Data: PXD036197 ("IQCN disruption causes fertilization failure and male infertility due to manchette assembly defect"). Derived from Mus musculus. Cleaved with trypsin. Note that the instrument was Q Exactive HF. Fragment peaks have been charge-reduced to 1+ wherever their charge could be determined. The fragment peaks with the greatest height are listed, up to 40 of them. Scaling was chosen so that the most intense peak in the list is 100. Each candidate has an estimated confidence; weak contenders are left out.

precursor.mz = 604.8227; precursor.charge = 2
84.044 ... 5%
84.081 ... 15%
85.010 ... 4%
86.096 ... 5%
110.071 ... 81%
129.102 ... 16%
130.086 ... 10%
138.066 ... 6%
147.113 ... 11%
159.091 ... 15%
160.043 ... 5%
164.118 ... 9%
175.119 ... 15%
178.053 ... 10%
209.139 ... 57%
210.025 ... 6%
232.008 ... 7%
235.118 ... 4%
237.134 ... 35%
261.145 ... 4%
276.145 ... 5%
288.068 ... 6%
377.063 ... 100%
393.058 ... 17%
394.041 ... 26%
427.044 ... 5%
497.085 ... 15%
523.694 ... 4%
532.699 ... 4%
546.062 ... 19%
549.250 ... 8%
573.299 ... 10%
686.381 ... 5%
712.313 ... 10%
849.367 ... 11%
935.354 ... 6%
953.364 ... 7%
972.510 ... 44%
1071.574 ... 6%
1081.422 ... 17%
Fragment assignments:
m/z 175.119: y1 +R
m/z 573.299: y5
m/z 686.381: y6 +L
m/z 972.510: y9 +GTQ
m/z 1071.574: y10 +V
m/z 237.134: b2 +HV
m/z 276.145: b3-H2O
m/z 209.139: a2
m/z 84.044: Imm-E-H2O
m/z 86.096: Imm-L/I
m/z 110.071: Imm-H
Putative IDs:
1. HVGTQLPEATR - 0.99
Calculated monoisotopic mass: 1207.6309 Da | Precursor mass error: -0.1 ppm | Share of listed intensity explained: 42% | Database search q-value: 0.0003 | Organism: Mus musculus | Order not shown by the fragments: G3-Q5, P7-T10